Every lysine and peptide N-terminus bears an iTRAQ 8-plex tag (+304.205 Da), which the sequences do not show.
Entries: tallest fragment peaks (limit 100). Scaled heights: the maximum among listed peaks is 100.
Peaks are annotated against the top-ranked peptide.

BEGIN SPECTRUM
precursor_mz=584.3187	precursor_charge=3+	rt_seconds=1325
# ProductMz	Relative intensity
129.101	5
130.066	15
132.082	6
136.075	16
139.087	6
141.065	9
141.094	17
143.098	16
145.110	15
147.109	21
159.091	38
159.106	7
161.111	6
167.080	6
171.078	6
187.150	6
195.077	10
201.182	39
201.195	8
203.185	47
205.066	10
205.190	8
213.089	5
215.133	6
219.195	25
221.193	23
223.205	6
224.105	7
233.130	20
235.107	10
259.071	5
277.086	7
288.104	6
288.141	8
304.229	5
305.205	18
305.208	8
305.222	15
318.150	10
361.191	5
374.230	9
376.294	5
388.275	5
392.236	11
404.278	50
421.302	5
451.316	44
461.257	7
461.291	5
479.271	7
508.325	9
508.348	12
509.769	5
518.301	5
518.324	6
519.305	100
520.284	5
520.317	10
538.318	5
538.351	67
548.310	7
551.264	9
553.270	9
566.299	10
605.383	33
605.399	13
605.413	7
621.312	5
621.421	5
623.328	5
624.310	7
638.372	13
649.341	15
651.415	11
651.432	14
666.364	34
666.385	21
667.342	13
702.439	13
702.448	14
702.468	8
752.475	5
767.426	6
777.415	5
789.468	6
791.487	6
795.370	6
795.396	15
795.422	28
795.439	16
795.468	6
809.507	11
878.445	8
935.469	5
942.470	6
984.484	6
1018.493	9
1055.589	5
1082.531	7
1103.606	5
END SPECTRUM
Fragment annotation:
| m/z | ion |
|---|---|
| 305.208 | tag ion |
| 376.294 | a1 |
| 404.278 | b1 |
| 451.316 | y1 |
| 519.305 | b2 |
| 520.317 | b2 M+1 |
| 538.351 | y2 |
| 638.372 | a3 |
| 651.432 | y3 |
| 666.385 | b3 |
| 752.475 | y4 |
| 767.426 | a4 |
| 777.415 | b4-H2O |
| 791.487 | y5-H2O |
| 795.422 | b4 |
| 809.507 | y5 |
| 878.445 | b5-CH4SO |
| 935.469 | b6-CH4SO |
| 942.470 | b5 |
| 1082.531 | b7-H2O |
Peptide candidates:
1. VDFEM(ox)GTLSK, confident, 99%
Modifications: oxidation on M5
Formula: C63[13C]14H127N17[15N]2O24S
Calculated monoisotopic mass: 1749.9432 Da
Mass error: -5.1 ppm
Backbone bonds with an ion: 9 of 9
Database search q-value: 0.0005
Protein match: 2-amino-3-ketobutyrate CoA ligase (TEU_01095, A0A097QRF7)
Protein's organism: Thermococcus eurythermalis
Measured neutral mass: 1749.934 Da
Residues the ladder does not order: none

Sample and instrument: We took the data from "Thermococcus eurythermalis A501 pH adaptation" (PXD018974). Organism: Thermococcus eurythermalis. Sample conditions: strain: A501; material: cells; medium: Thermococcales rich medium; time: mid-exponential phase; mixed conditions: pH 4, pH 7 (control), pH 9; genome: CP008887-CP008888. Protease for the digest: trypsin. Tandem mass spectra were obtained on TripleTOF 5600.